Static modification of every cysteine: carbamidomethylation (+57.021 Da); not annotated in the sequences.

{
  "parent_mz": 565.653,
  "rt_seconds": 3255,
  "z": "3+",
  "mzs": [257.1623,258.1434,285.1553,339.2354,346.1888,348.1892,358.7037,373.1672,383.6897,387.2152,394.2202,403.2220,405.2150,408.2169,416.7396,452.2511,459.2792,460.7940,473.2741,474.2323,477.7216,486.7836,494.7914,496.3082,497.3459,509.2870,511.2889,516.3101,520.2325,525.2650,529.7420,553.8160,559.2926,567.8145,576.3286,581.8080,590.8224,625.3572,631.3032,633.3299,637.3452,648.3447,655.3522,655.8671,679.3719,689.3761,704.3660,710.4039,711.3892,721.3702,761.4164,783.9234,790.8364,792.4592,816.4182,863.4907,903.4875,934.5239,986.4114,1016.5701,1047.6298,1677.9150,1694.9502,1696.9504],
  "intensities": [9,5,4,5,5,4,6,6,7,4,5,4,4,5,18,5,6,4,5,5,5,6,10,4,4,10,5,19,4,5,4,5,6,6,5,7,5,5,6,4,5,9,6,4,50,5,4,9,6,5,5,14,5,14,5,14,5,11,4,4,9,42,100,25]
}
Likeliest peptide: KFEDKLAALYIQQK
How sure: very strong, 99%
Mods: none; Monoisotopic mass: 1693.9403 Da; Explained intensity: 39%; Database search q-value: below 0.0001; From protein: Pyruvate dehydrogenase E1 component subunit alpha (pdhA, A0A1M5GET3); Position in protein: 21-34; Measured neutral mass: 1693.937 Da; Stretches of unproven order: Q12-K14
Annotation: 403.2220 -> y3+, 516.3101 -> y4+, 679.3719 -> y5+, 792.4592 -> y6+, 863.4907 -> y7+, 934.5239 -> y8+, 1047.6298 -> y9+, 710.4039 -> y12++, 783.9234 -> y13++, 405.2150 -> b3+, 520.2325 -> b4+, 648.3447 -> b5+, 761.4164 -> b6+, 416.7396 -> b7++, 903.4875 -> b8+, 452.2511 -> b8++, 1016.5701 -> b9+, 258.1434 -> y2-NH3+, 637.3452 -> y11-NH3++, 631.3032 -> b5-NH3+, 408.2169 -> b7-NH3++, 581.8080 -> b10-NH3++, 348.1892 -> internal ALY, 373.1672 -> internal EDK

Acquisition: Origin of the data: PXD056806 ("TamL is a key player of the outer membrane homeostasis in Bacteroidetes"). Species: Flavobacterium johnsoniae. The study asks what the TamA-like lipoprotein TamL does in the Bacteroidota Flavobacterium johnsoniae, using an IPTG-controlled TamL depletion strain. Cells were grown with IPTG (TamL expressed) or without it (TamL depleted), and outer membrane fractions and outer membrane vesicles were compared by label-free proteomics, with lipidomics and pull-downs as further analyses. The protease used was trypsin. The measurements were made on timsTOF Pro.